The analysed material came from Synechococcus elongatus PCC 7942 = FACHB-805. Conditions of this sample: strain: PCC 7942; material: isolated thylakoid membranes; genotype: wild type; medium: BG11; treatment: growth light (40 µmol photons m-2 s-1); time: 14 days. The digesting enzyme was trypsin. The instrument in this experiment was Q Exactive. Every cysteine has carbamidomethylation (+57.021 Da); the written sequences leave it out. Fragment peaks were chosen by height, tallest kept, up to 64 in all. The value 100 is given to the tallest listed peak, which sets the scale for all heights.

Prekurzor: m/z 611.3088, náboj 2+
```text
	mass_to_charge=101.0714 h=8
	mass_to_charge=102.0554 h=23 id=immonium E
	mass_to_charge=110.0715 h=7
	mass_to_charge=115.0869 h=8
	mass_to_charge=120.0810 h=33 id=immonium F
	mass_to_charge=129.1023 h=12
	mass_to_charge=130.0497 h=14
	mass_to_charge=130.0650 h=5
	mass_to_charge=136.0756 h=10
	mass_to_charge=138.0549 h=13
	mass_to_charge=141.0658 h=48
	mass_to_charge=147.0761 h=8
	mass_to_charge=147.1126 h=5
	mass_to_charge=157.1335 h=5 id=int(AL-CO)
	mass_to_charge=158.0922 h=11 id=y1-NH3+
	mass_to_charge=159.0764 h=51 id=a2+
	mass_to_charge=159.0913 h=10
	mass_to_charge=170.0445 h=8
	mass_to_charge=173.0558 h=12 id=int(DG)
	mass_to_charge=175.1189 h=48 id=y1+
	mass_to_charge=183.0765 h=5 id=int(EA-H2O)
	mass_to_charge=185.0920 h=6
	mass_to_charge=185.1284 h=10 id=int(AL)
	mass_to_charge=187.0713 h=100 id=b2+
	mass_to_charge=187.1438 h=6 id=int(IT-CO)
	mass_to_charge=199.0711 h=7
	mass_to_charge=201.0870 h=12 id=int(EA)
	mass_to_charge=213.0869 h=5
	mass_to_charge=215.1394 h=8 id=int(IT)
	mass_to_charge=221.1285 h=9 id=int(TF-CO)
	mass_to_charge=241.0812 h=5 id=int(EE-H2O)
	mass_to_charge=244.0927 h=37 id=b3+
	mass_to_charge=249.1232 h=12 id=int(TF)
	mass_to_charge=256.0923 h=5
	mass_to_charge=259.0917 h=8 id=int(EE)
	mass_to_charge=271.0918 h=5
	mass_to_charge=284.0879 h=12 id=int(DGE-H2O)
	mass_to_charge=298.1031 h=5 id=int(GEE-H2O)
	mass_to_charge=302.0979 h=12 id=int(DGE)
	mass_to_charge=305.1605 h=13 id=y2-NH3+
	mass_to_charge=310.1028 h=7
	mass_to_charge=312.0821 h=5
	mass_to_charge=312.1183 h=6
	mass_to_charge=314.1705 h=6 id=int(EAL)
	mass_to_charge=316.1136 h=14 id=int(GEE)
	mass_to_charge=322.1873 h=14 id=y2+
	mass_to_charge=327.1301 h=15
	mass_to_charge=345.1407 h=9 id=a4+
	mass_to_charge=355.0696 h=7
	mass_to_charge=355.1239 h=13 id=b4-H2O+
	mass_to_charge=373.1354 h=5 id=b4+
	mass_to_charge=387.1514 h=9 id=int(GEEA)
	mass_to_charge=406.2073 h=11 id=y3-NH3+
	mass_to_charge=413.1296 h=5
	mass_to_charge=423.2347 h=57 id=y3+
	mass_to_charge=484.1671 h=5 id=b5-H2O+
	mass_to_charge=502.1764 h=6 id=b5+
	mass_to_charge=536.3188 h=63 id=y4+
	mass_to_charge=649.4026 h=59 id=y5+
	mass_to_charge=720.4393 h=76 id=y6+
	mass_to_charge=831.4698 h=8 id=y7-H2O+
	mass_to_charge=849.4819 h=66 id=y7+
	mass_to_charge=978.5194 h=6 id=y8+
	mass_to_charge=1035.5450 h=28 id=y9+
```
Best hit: ADGEEALITFR [0.99]
Modified residues: none; Precursor error: -0.5 ppm; Explained intensity: 80%; Bond coverage: 9 of 10; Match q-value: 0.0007; Precursor neutral mass: 1220.603 Da; Order taken from the database: A1-D2